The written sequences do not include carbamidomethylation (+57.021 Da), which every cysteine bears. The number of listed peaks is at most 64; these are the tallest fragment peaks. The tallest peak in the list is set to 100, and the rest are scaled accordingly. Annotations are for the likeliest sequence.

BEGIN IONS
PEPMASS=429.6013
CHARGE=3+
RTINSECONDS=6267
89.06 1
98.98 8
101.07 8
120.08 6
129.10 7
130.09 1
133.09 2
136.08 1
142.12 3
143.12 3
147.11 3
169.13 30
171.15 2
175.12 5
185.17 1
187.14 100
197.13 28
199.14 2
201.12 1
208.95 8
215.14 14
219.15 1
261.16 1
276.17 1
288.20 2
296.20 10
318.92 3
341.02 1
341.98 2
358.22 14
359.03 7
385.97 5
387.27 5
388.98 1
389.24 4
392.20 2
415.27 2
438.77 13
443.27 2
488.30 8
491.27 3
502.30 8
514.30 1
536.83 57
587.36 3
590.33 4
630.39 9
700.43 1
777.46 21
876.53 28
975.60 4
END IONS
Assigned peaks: immonium F = 120.08; internal VV-CO = 171.15; y1 = 175.12; a2 = 187.14; b2-H2O = 197.13; internal VV = 199.14; b2 = 215.14; internal FK = 276.17; y2 = 288.20; internal PVV = 296.20; y9+++ = 358.22; y3 = 387.27; y6++ = 389.24; y7++ = 438.77; internal PVVF = 443.27; y8++ = 488.30; y4 = 502.30; y9++ = 536.83; y5 = 630.39; y6 = 777.46; y7 = 876.53; y8 = 975.60
Putative peptide: TIPVVFKDVIR (high, 99%)
PTMs: none
Theoretical neutral mass: 1285.7758 Da
Error: +4.9 ppm
Intensity explained: 75%
Cleavages seen: 9 of 10
From protein: DnaJ homolog subfamily B member 1 (DNAJB1, P25685)
Protein positions: 280-290
Neutral mass: 1285.782 Da
Probably mixed in: TKLPFIVVMNK (3+), giving y1 = 147.11; y2 = 261.16; y3 = 392.20; y4 = 491.27; b5 = 587.36; y5 = 590.33; b6 = 700.43

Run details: The sample under study is from Homo sapiens. The fragmentation method was HCD.